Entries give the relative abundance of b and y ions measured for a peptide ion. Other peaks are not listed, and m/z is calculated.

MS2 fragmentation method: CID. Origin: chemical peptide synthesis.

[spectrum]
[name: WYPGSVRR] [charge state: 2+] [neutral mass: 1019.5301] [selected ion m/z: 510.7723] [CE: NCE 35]
          MZ            I   annotation
======================================
     175.119          800           y1
     336.201        10000        y6 2+
     350.150          600           b2
     417.733          800        y7 2+
     447.203          100           b3
     504.224          300           b4
     574.342          400           y5
     671.395         4299           y6
     690.325          200           b6
     846.426          800           b7

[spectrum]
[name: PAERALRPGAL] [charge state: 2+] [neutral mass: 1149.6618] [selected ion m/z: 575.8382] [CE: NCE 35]
          MZ            I   annotation
======================================
     169.097          278           b2
     203.139          417           y2
     260.160          417           y3
     298.140          695           b3
     357.213         4861           y4
     397.735         5557        b7 2+
     427.272        10000        y8 2+
     446.262          278        b8 2+
     454.241         2084           b4
     474.772         1389        b9 2+
     491.793         1250        y9 2+
     510.291         3472       b10 2+
     513.314         1666           y5
     525.278          555           b5
     527.312          972       y10 2+
     626.398         2222           y6
     638.362         1250           b6
     697.436         4722           y7
     794.463         1666           b7
     891.516          417           b8
    1019.574          278          b10

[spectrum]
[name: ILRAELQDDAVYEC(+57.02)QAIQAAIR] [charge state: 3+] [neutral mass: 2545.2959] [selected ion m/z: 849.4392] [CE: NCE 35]
          MZ            I   annotation
======================================
     288.203         2300           y2
     359.240         2500           y3
     383.277          300           b3
     412.753          100        b7 2+
     430.277         5098           y4
     454.314          200           b4
     470.267          400        b8 2+
     515.777         1100        y9 2+
     527.780          100        b9 2+
     558.336         8501           y5
     563.299         1300       b10 2+
     580.298          300       y10 2+
     583.356          500           b5
     612.833         1600       b11 2+
     661.830         1801       y11 2+
     671.420         6001           y6
     694.364         1500       b12 2+
     696.440          600           b6
     711.364          900       y12 2+
     742.457         4600           y7
     746.882          300       y13 2+
     758.886         2000       b13 2+
     804.396          300       y14 2+
     824.499         1000           b7
     838.901          900       b14 2+
     870.516         2300           y8
     902.930         1899       b15 2+
     925.939          300       y16 2+
     938.449         6299       b16 2+
     939.526         2500           b8
     982.481          300       y17 2+
     994.991         6802       b17 2+
    1030.546         3701           y9
    1047.002          200       y18 2+
    1054.553          600           b9
    1059.020         5898       b18 2+
    1094.539         5098       b19 2+
    1125.590         1500          b10
    1130.057        10000       b20 2+
    1159.589         2800          y10
    1160.571         1600       y20 2+
    1186.599         8398       b21 2+
    1224.658         4700          b11
    1322.652         2500          y11
    1387.722          900          b12
    1421.721          200          y12
    1516.764          800          b13
    1607.785          200          y14
    1676.795          200          b14

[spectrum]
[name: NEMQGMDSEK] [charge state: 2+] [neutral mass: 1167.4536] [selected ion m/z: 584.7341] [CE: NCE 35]
          MZ            I   annotation
======================================
     244.093         3899           b2
     276.155          200           y2
     363.187         1200           y3
     375.133         3201           b3
     397.671          300        y7 2+
     463.191          400        y8 2+
     478.214         2000           y4
     503.192         1899           b4
     527.713         2300        y9 2+
     560.213          600           b5
     609.255          600           y5
     666.276         6401           y6
     691.254          700           b6
     794.335         5098           y7
     806.281          900           b7
     893.313          200           b8
     925.375        10000           y8
    1022.355          600           b9

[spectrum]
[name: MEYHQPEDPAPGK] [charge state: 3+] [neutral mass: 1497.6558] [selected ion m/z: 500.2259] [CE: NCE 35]
          MZ            I   annotation
======================================
     235.142          600        y5 2+
     261.090         1700           b2
     292.656          200        y6 2+
     301.187         1700           y3
     345.139          600        b5 2+
     372.224          300           y4
     393.666          200        b6 2+
     405.703         1200        y8 2+
     424.154          100           b3
     458.187         2100        b7 2+
     469.277         5898           y5
     515.700         3799        b8 2+
     538.262          500       y10 2+
     561.213          400           b4
     584.304         1700           y6
     599.745          600       b10 2+
     619.794        10000       y11 2+
     648.272          200       b11 2+
     676.782          400       b12 2+
     684.315         7402       y12 2+
     689.271          900           b5
     713.346          200           y7
     810.399         1200           y8
     915.367          200           b7
     938.458          300           y9
    1030.393          300           b8

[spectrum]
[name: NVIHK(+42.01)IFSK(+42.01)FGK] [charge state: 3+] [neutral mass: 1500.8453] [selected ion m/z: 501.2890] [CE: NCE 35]
          MZ            I   annotation
======================================
     204.134          100           y2
     214.119         1000           b2
     304.674          200        y5 2+
     327.203          100           b3
     351.203          500           y3
     374.229         1000        b6 2+
     378.208          700        y6 2+
     447.763          800        b7 2+
     491.279          300        b8 2+
     521.308          300           y4
     576.332          300        b9 2+
     588.332          300        y9 2+
     608.340         1700           y5
     634.367          200           b5
     644.874        10000       y10 2+
     649.866          200       b10 2+
     678.377          200       b11 2+
     694.408          100       y11 2+
     747.451          800           b6
     755.409         2500           y6

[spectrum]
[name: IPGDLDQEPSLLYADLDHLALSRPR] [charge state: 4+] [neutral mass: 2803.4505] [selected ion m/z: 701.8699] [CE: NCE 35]
          MZ            I   annotation
======================================
     383.193          200           b4
     455.253          200       y12 3+
     475.288          500        y8 2+
     509.607         1200       y13 3+
     532.802          400        y9 2+
     547.302         1100       y14 3+
     584.997          600       y15 3+
     589.344         1000       y10 2+
     611.304          300           b6
     646.857         4399       y11 2+
     682.376         2800       y12 2+
     739.362          400           b7
     763.907        10000       y13 2+
     820.449         4199       y14 2+
     865.445          200       y23 3+
     868.405         1801           b8
     876.991          800       y15 2+
     897.796          200       y24 3+
     920.507          700       y16 2+
     949.569          100           y8
     969.034         2000       y17 2+
    1033.555          200       y18 2+
    1052.490          900          b10
    1053.523          500       b19 2+
    1165.573         1700          b11
    1278.658          600          b12